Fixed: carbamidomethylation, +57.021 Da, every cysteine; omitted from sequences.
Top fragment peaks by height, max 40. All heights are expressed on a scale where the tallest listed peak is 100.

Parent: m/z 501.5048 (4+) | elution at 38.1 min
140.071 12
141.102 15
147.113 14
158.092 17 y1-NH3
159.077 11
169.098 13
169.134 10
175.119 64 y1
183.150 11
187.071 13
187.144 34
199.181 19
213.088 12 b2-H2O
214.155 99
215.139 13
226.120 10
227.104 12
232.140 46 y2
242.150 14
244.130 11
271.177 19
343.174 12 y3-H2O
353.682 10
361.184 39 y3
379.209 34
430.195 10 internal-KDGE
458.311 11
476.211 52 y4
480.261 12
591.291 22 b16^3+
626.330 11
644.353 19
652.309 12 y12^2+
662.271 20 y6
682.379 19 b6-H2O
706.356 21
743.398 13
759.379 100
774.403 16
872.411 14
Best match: ETIDKLIKDGEVGEDEGR - 90%
Chemical formula: C83H139N23O34
Theoretical neutral mass: 2001.9855 Da
Share of listed intensity explained: 35%
Cleavages seen: 6 of 17
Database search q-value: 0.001
Taxon: Streptomyces peucetius

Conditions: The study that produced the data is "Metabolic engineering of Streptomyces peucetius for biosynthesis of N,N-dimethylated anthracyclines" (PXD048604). Sampled organism(s): Streptomyces peucetius subsp. caesius. Proteolysis: trypsin. Spectra from Q Exactive HF, fragmentation method HCD.